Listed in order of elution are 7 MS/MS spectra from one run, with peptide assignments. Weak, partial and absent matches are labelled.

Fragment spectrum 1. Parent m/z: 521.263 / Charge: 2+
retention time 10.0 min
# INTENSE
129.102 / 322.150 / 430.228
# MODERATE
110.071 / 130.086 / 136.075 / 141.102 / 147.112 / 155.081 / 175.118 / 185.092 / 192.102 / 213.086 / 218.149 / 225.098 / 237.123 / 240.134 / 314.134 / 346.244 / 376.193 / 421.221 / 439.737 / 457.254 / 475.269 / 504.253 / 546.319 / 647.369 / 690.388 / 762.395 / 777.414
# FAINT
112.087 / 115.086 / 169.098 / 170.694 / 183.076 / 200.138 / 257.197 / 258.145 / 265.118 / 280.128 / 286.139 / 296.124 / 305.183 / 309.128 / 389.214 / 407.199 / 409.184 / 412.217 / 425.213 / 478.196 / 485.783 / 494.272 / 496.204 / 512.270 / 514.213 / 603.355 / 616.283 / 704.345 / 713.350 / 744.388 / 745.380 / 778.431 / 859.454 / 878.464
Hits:
1. [-18.0106]-EAPDTAEKAK (prob. 75%)
Assigned peaks: y8(2+) (430.228); y1-H2O (129.102); y7 (762.395); y6 (647.369); y1 (147.112); y8-H2O(2+) (421.221); y1-NH3 (130.086); y5 (546.319); int(PDT) (314.134); a2 (155.081); y2 (218.149); y3 (346.244); int(PDT-H2O) (296.124); y7-H2O (744.388); int(PDTAE) (514.213); y8 (859.454); b5 (496.204); y2-H2O (200.138); b3 (280.128); b2 (183.076); b5-H2O (478.196)

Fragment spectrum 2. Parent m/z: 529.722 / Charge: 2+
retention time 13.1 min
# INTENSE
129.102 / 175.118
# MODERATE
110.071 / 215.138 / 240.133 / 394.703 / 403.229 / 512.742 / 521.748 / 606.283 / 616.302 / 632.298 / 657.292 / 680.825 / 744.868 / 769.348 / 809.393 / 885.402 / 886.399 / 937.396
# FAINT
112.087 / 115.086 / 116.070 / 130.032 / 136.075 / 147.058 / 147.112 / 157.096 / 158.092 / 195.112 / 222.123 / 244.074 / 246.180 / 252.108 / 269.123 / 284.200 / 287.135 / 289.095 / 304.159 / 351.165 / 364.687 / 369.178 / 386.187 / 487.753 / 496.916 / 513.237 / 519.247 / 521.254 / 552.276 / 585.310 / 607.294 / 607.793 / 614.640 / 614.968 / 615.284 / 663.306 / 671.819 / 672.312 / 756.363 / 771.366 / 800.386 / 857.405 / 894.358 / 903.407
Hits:
1. C[+71.0371]NYSQSER at M+1 (prob. 80%)
Assigned peaks: y1 (175.118); y6 (769.348); y5 (606.283); y1-NH3 (158.092); imm. R-NH3 (112.087); imm. Y (136.075); a1 (147.058); y2 (304.159); y2-NH3 (287.135); b2 (289.095); y4 (519.247)

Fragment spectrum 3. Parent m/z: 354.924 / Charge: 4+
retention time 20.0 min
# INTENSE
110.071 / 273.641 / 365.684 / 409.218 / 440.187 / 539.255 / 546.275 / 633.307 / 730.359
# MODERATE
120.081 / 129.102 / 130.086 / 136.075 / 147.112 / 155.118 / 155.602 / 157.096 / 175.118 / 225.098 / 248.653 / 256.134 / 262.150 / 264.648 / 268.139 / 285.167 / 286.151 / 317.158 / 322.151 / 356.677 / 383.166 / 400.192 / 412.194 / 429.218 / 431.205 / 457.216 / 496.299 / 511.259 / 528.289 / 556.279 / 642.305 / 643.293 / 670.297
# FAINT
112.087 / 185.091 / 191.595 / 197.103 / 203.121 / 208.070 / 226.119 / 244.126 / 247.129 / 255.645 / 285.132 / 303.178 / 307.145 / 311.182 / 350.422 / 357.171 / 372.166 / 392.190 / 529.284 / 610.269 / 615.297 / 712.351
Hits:
1. QRN[+0.9840]GVMPSHFSR (prob. 99%)
Calculated monoisotopic mass: 1415.6728 Da; Explained intensity: 79%; Protein match: Small ribosomal subunit protein eS19 (RPS19, P39019); Residues: 83-94; Taxon: Homo sapiens
Assigned peaks: y5 (633.307); y6(2+) (365.684); y4(2+) (273.641); y6 (730.359); y3 (409.218); imm. H (110.071); b5-NH3 (539.255); b4-NH3 (440.187); y4 (546.275); y5(2+) (317.158); b4 (457.216); b5 (556.279); int(GV-CO) (129.102); b2-NH3 (268.139); y1 (175.118); a5 (528.289); b3-NH3 (383.166); y2 (262.150); int(GV) (157.096); b6-NH3 (670.297); b2 (285.167); y7(2+) (431.205); int(SH) (225.098); b3 (400.192); imm. F (120.081); int(PSH) (322.151); y6-H2O(2+) (356.677); a4 (429.218); imm. R-NH3 (112.087); b3-H2O(2+) (191.595); y5-H2O (615.297); int(SHF) (372.166); int(SH-CO) (197.103); y6(3+) (244.126); int(PS) (185.091); y6-H2O (712.351); int(HF) (285.132); p-H2O(4+) (350.422); y6-NH3(2+) (357.171); y3-NH3 (392.190)

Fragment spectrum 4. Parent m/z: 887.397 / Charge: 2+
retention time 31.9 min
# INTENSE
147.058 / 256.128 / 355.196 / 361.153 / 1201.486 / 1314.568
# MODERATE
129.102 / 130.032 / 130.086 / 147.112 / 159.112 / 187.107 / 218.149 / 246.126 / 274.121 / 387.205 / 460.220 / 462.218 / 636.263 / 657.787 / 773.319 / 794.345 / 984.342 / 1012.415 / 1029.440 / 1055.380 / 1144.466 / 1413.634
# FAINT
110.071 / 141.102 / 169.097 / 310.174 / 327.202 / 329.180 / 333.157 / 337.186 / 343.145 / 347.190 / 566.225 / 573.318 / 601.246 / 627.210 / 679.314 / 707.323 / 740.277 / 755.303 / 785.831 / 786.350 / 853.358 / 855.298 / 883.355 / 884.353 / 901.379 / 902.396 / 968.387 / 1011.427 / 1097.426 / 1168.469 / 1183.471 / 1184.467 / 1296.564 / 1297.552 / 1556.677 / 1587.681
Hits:
1. SVC[+71.0371]VLGDQQHC[+71.0371]DEAK (prob. 90%)
Protein match: Large ribosomal subunit protein uL1 (RPL10A, P62906); Residues: 64-78; Taxon: Homo sapiens
Assigned peaks: y10 (1201.486); y11 (1314.568); b3 (361.153); a2 (159.112); int(VC[+71.0371]-CO) (246.126); int(VC[+71.0371]) (274.121); y6 (773.319); y5 (636.263); b2 (187.107); y2 (218.149); y13(2+) (794.345); y12 (1413.634); y11(2+) (657.787); y8 (1029.440); y1 (147.112); y8-NH3 (1012.415); y9 (1144.466); b4 (460.220); y1-H2O (129.102); int(C[+71.0371]VL) (387.205); y4 (462.218); y1-NH3 (130.086); y10-NH3 (1184.467); y10(2+) (601.246); y7-NH3 (884.353); y13 (1587.681); y7 (901.379); y11-NH3 (1297.552); y10-H2O (1183.471); y3-H2O (329.180); y12(2+) (707.323); y3 (347.190); y11-H2O (1296.564); a3 (333.157); b2-H2O (169.097); y13-NH3(2+) (785.831); y8-H2O (1011.427); imm. H (110.071); b3-H2O (343.145)

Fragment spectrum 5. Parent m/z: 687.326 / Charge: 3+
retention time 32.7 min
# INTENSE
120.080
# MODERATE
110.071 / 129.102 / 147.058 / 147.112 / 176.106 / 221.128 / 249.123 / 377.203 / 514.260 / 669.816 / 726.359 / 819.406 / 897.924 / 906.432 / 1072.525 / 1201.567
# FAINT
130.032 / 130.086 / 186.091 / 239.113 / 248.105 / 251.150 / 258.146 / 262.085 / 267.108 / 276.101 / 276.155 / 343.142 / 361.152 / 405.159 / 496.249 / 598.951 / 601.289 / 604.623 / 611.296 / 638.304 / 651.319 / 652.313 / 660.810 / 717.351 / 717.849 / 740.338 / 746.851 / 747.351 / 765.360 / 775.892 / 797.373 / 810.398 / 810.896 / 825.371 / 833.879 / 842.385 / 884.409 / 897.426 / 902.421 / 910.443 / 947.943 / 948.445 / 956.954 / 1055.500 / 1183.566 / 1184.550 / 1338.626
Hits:
1. FTC[+71.0371]SVLHEGLHNHHTEK (prob. 90%)
Assigned peaks: imm. F (120.080); a2 (221.128); imm. H (110.071); y14(2+) (819.406); y15(2+) (906.432); y11(2+) (669.816); b2 (249.123); y12(2+) (726.359); y4 (514.260); y9 (1072.525); y3 (377.203); y15-NH3(2+) (897.924); y1 (147.112); y1-H2O (129.102); y10 (1201.567); y16(2+) (956.954); y15-H2O(2+) (897.426); y6 (765.360); y7 (902.421); y5 (651.319); int(C[+71.0371]SV-H2O) (343.142); y14-NH3(2+) (810.896); y11 (1338.626); int(TC[+71.0371]-CO) (248.105); y13(2+) (775.892); int(C[+71.0371]SV) (361.152); b3-H2O (405.159); y1-NH3 (130.086); y14-H2O(2+) (810.398); y16-H2O(2+) 13C (948.445); y11-H2O(2+) (660.810); int(LH) (251.150); y4-H2O (496.249); y12-NH3(2+) (717.849); int(TC[+71.0371]) (276.101); y2-H2O (258.146); y2 (276.155); y7-H2O (884.409); int(HE) (267.108); y9-NH3 (1055.500); y10-H2O (1183.566); y12-H2O(2+) (717.351); y10-NH3 (1184.550); int(C[+71.0371]S) (262.085); y6-H2O (747.351); b14(2+) (842.385); b14-NH3(2+) (833.879); y16-H2O(2+) (947.943); y15(3+) (604.623); int(HT) (239.113); y10(2+) (601.289); y16(3+) (638.304)

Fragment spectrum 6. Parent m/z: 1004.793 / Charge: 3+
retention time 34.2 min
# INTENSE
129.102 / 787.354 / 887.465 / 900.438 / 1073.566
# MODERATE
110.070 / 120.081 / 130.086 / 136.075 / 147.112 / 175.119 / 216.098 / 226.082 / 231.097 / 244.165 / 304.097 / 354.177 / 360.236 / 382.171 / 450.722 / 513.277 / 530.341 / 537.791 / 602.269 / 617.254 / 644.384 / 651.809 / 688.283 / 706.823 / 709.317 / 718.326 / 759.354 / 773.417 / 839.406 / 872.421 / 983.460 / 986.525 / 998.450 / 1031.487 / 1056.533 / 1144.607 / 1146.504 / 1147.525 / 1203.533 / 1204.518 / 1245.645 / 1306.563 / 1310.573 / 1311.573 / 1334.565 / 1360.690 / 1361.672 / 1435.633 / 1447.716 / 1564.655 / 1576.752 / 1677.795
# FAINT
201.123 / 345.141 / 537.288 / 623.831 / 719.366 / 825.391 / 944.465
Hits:
1. RTDEDAVLMDGMTESDTASVNENGLGKR at M+1 (prob. 99%)
Calculated monoisotopic mass: 3010.3608 Da; Explained intensity: 70%; Protein match: Isoform 2 of RNA-binding protein FXR1 (FXR1, P51114-2); Residues: 510-537; Taxon: Homo sapiens
Assigned peaks: b7 (787.354); b8 (900.438); y10 (1073.566); y8 (887.465); y1 (175.119); b11 (1203.533); b9 (1031.487); b10 (1146.504); y11 (1144.607); b12 (1334.565); y12 (1245.645); y14 (1447.716); b6 (688.283); y9 (986.525); y25-NH3(2+) (1311.573); b5 (617.254); y13 (1360.690); y6 (644.384); y16 (1677.795); y7 (773.417); b14 (1564.655); b11(2+) (602.269); int(MDG) (304.097); int(TE) (231.097); p-H2O(3+) (998.450); y5 (530.341); b8(2+) (450.722); y15 (1576.752); y16(2+) (839.406); b13-H2O(2+) (709.317); b13 (1435.633); y10(2+) 13C (537.791); b13(2+) (718.326); y10-NH3 (1056.533); y3 (360.236); y10(2+) (537.288)

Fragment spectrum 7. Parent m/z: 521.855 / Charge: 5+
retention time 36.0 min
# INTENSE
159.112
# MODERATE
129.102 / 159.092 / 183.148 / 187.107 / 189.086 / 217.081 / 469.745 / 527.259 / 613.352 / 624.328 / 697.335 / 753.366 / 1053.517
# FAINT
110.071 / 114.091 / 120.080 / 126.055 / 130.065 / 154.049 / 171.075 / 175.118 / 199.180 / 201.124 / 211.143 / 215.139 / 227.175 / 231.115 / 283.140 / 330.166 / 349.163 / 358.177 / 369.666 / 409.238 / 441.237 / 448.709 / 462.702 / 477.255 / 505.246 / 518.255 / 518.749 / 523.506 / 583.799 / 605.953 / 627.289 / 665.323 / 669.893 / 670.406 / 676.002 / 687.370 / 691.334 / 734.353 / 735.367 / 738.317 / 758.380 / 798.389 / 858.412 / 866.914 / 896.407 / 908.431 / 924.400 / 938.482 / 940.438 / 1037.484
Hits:
1. SVSELPIM[+15.9949]HQDWLN[+0.9840]GKEFKC[+71.0371]R (prob. 85%)
Assigned peaks: a2 (159.112); int(SE) (217.081); y8(2+) (527.259); int(SE-CO) (189.086); y7(2+) (469.745); b2 (187.107); y16(3+) (697.335); y8 (1053.517); int(LP-CO) (183.148); y5 (753.366); imm. W (159.092); y4 (624.328); y9(2+) (583.799); y13(2+) (866.914); int(PIM[+15.9949]HQD) (738.317); int(LP) (211.143); y1 (175.118); y5-H2O (735.367); y8-NH3(2+) (518.749); y7 (938.482); y3 (477.255); y14-CH4SO(2+) (908.431); y2 (349.163); imm. H (110.071); imm. F (120.080); int(SEL) (330.166); y11(2+) (734.353); int(PIM[+15.9949]) (358.177); y12(2+) (798.389); p-H2O(5+) (518.255); b11(2+) (627.289); y14(2+) (940.438); y6(2+) (441.237); y13-NH3(2+) (858.412)

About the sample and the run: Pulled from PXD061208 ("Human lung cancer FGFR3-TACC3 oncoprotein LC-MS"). The biological material was derived from Homo sapiens. Recorded for this sample: strain: A549; material: cell lysate immunoprecipitate; genotype: FGFR3 overexpression; extract: anti-FLAG immunoprecipitation. Cleaved with trypsin. Instrument and fragmentation method: Orbitrap Exploris 480, HCD.